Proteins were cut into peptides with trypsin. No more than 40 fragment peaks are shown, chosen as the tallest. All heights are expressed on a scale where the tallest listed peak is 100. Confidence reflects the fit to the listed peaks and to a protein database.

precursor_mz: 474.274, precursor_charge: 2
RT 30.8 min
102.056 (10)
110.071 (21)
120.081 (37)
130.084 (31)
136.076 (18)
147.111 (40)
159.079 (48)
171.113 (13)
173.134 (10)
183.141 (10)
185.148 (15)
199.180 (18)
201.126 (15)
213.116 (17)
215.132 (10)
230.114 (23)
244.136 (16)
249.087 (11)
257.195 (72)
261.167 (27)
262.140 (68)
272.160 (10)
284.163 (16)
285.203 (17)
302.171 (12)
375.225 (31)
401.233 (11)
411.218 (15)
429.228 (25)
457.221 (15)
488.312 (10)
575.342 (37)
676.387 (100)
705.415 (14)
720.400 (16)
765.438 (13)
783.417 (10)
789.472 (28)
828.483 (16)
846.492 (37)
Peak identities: 130.08 -> y1-NH3; 147.11 -> y1; 159.08 -> b2; 171.11 -> GL internal; 201.13 -> SL internal; 262.14 -> y2; 272.16 -> b3; 284.16 -> LTS-H2O internal; 302.17 -> LTS internal; 375.23 -> y3; 488.31 -> y4; 575.34 -> y5; 676.39 -> y6; 783.42 -> b8-H2O; 789.47 -> y7; 828.48 -> y8-H2O; 846.49 -> y8
Suggested sequence: TGLTSLIDK - high, 99%
Modifications: none
Cleavages seen: 8 of 8
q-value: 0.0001
Precursor neutral mass: 946.533 Da
Residues whose order the peaks leave open: none